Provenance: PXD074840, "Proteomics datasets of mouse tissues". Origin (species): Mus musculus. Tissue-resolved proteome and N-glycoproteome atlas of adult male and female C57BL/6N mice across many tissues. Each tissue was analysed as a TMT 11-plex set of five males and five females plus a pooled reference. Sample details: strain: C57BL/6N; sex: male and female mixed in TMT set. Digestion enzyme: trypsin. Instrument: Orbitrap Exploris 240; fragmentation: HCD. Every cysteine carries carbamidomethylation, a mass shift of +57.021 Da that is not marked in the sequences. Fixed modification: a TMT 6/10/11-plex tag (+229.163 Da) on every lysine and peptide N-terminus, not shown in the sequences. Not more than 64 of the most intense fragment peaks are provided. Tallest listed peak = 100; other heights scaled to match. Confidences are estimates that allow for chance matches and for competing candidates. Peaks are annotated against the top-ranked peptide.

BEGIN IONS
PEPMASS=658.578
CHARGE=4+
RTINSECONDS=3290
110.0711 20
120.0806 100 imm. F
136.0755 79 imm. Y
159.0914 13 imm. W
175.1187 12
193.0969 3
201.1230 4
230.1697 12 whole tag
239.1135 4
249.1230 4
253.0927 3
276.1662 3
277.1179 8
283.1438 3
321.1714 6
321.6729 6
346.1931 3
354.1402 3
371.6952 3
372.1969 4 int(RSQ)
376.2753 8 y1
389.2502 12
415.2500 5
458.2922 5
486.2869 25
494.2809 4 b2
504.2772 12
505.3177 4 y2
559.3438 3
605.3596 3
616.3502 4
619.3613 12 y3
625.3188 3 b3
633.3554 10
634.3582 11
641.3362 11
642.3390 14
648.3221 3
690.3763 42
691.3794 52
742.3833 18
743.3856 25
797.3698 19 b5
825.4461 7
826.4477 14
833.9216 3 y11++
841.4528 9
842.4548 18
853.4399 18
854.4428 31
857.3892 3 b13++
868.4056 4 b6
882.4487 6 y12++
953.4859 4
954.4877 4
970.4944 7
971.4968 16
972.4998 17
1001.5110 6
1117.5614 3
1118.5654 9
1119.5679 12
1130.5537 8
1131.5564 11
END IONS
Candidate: YTMGDAPDFDRSQWLNEK
Confidence: confident
Close rivals: none in contention
Chemical formula: C111[13C]8H177N27[15N]2O36S | Theoretical neutral mass: 2630.2841 Da | Matched intensity: 34% | Backbone bonds with an ion: 9 of 17 | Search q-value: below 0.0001 | Observed mass: 2630.283 Da
Likely also present: GAGAFGYFEVTHDITR (3+), giving 175.1187 y1 | 276.1662 y2 | 389.2502 y3 | 415.2500 b3 | 486.2869 b4 | 504.2772 y4 | 633.3554 b5 | 641.3362 y5 | 690.3763 b6 | 742.3833 y6 | 841.4528 y7 | 853.4399 b7 | 970.4944 y8 | 1117.5614 y9